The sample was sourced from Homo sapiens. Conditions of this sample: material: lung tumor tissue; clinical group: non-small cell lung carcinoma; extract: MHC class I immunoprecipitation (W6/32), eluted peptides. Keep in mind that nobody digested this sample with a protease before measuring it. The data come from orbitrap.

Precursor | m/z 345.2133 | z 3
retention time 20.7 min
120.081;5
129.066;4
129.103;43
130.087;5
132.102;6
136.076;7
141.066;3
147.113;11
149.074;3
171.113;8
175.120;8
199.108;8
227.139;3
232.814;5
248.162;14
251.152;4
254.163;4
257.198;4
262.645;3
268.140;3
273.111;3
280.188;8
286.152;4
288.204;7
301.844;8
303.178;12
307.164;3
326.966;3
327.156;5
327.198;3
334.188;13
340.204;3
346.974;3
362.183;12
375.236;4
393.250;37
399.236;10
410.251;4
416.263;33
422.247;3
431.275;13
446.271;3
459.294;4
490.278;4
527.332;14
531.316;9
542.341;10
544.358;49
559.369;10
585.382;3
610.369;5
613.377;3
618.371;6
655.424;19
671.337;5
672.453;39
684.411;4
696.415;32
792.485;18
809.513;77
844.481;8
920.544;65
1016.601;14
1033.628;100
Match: [Gln->pyro-Glu]-QLHKKQRL (firm, 99%)
Mods: cyclisation to pyroglutamate on the N-terminus | Error: -1.1 ppm | Intensity explained: 48% | Bonds covered: 6 of 7 | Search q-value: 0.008 | From protein: KAT8 regulatory NSL complex subunit 1 (KANSL1, Q7Z3B3) | Order not shown by the fragments: Q1-L2
Interpreted peaks:
120.081;5 "unassigned"
129.066;4 "unassigned"
129.103;43 "unassigned"
130.087;5 "unassigned"
132.102;6 "y1"
136.076;7 "unassigned"
141.066;3 "unassigned"
147.113;11 "unassigned"
149.074;3 "unassigned"
171.113;8 "unassigned"
175.120;8 "unassigned"
199.108;8 "unassigned"
227.139;3 "unassigned"
232.814;5 "unassigned"
248.162;14 "unassigned"
251.152;4 "unassigned"
254.163;4 "unassigned"
257.198;4 "unassigned"
262.645;3 "unassigned"
268.140;3 "unassigned"
273.111;3 "unassigned"
280.188;8 "unassigned"
286.152;4 "unassigned"
288.204;7 "y2"
301.844;8 "unassigned"
303.178;12 "unassigned"
307.164;3 "unassigned"
326.966;3 "unassigned"
327.156;5 "unassigned"
327.198;3 "unassigned"
334.188;13 "a3"
340.204;3 "unassigned"
346.974;3 "unassigned"
362.183;12 "b3"
375.236;4 "unassigned"
393.250;37 "unassigned"
399.236;10 "y3-NH3"
410.251;4 "unassigned"
416.263;33 "y3"
422.247;3 "unassigned"
431.275;13 "unassigned"
446.271;3 "unassigned"
459.294;4 "unassigned"
490.278;4 "b4"
527.332;14 "y4-NH3"
531.316;9 "unassigned"
542.341;10 "unassigned"
544.358;49 "y4"
559.369;10 "unassigned"
585.382;3 "unassigned"
610.369;5 "unassigned"
613.377;3 "unassigned"
618.371;6 "b5"
655.424;19 "y5-NH3"
671.337;5 "unassigned"
672.453;39 "y5"
684.411;4 "unassigned"
696.415;32 "unassigned"
792.485;18 "y6-NH3"
809.513;77 "y6"
844.481;8 "unassigned"
920.544;65 "unassigned"
1016.601;14 "unassigned"
1033.628;100 "p"